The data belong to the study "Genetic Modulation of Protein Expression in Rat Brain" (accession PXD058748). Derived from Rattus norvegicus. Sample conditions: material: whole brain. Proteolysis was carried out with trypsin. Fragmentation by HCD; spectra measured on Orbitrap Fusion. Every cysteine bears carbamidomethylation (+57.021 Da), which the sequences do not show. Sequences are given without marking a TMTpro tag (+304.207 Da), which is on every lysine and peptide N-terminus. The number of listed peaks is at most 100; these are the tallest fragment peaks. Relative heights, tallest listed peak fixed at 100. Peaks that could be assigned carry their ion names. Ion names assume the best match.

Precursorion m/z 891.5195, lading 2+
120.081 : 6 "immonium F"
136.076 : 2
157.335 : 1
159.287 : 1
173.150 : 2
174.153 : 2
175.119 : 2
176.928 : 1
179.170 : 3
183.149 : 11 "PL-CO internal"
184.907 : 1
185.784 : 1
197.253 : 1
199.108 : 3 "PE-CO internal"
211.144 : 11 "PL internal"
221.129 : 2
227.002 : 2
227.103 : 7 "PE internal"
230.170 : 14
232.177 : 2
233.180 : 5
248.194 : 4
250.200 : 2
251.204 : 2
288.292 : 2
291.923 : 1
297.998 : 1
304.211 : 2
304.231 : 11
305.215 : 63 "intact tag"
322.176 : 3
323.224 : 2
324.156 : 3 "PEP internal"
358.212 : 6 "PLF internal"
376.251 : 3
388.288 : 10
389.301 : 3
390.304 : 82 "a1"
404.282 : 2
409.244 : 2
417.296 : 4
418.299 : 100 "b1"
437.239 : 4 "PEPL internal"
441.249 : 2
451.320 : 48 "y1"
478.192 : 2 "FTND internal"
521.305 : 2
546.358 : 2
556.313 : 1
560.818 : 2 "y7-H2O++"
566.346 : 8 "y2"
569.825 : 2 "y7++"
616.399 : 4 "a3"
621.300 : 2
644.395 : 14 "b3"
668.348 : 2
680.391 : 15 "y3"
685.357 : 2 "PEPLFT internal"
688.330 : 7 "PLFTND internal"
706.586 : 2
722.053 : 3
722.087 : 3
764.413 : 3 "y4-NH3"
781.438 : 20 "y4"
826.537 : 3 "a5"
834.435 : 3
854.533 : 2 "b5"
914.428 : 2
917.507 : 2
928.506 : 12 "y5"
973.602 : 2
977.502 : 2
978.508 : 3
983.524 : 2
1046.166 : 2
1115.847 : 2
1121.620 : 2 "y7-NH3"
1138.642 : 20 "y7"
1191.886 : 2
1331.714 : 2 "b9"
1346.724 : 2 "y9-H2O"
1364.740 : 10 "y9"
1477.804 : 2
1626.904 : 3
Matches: {"LPEPLFTNDK": 0.99}
Modifications: only the fixed ones; Formula: C70[13C]14H134N14[15N]4O23; Precursor error: +1.4 ppm; Bonds covered: 7 of 9; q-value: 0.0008; Measured neutral mass: 1781.024 Da; Order not fixed by the main ion series: P2-E3, P4-L5